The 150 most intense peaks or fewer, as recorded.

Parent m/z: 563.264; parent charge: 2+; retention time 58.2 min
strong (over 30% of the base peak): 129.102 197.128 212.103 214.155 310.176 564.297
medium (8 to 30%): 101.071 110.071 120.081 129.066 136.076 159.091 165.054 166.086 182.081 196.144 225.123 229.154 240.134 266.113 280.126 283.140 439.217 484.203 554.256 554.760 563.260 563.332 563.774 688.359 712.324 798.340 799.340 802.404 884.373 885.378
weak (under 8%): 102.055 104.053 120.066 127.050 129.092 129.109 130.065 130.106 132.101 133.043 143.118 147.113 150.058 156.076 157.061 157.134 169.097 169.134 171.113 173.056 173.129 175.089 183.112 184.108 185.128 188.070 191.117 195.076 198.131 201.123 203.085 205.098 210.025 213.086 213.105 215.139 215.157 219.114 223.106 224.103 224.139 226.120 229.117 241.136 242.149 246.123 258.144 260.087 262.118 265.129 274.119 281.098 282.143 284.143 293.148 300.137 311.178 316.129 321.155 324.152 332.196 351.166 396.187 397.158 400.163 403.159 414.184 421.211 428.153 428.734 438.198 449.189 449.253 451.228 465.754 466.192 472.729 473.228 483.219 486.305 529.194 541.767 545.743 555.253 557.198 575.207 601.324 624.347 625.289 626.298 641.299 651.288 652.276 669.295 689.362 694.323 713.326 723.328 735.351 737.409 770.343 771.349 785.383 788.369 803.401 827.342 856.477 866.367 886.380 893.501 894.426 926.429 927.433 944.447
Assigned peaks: [(214.155, "a2+"), (310.176, "y2+"), (136.076, "imm. Y"), (182.081, "y1+"), (884.373, "y7+"), (554.760, "prec-H2O++ isotope"), (554.256, "prec-H2O++"), (798.340, "b7-H2O+"), (225.123, "b2-NH3+"), (563.260, "prec++"), (885.378, "y7+ isotope"), (712.324, "y5+"), (159.091, "imm. W"), (439.217, "y3+"), (799.340, "b7-H2O+ isotope"), (101.071, "a1+"), (484.203, "b5-NH3+"), (224.139, "b2-H2O+"), (396.187, "b4-H2O+"), (669.295, "b6-H2O+"), (421.211, "y3-H2O+"), (102.055, "imm. E"), (713.326, "y5+ isotope"), (472.729, "b8++"), (625.289, "y4+"), (311.178, "y2+ isotope"), (242.149, "b2+"), (866.367, "y7-H2O+"), (293.148, "y2-NH3+"), (483.219, "b5-H2O+"), (260.087, "int. GDS"), (694.323, "y5-H2O+"), (927.433, "b8-H2O+ isotope"), (282.143, "b3-NH3+"), (926.429, "b8-H2O+"), (403.159, "int. SWE"), (473.228, "b8++ isotope"), (626.298, "y4+ isotope"), (827.342, "y6+"), (215.157, "a2+ isotope"), (944.447, "b8+"), (886.380, "y7+ 2nd isotope"), (414.184, "y6++")]
Putative IDs:
1) QIGDSWEKY 99%
Molecular formula: C51H72N12O17
Calculated monoisotopic mass: 1124.5138 Da
Bonds covered: 7 of 8
Protein match: Fibronectin (FN1, P02751)
Protein's organism: Homo sapiens
Observed mass: 1124.513 Da

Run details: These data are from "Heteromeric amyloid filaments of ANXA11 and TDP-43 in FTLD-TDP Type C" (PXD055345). The sample analysed here came from Homo sapiens. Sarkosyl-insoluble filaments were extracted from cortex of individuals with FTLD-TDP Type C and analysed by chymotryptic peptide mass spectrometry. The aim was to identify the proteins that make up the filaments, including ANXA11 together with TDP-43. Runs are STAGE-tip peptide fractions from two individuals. The sample: material: prefrontal cortex, sarkosyl-insoluble filament extract; clinical group: FTLD-TDP type C; extract: sarkosyl-insoluble, chymotrypsin digest; fraction: 2. Peptides were generated by digestion with chymotrypsin. Data were collected with HCD fragmentation on Q Exactive Plus.